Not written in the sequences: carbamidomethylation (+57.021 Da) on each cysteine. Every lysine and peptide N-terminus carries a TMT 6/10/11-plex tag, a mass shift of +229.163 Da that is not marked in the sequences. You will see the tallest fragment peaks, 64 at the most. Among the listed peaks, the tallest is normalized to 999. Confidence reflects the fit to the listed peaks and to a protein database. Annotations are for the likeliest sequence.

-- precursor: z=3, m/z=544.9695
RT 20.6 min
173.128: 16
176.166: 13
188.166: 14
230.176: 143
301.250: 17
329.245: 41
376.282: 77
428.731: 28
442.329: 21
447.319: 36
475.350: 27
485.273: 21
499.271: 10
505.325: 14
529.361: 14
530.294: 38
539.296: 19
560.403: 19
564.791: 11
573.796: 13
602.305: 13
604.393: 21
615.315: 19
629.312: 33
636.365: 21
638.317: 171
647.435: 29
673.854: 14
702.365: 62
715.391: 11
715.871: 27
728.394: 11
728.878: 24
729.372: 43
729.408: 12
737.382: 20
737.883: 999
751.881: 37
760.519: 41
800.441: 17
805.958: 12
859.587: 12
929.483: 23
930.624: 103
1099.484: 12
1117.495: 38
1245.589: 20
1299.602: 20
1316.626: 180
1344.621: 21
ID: not identified

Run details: Organism: Escherichia coli. Recorded for this sample: strain: DH5-alpha; material: cell lysate digest; medium: LB broth. Digestion: trypsin. Note that the data were acquired on Orbitrap Fusion with HCD fragmentation.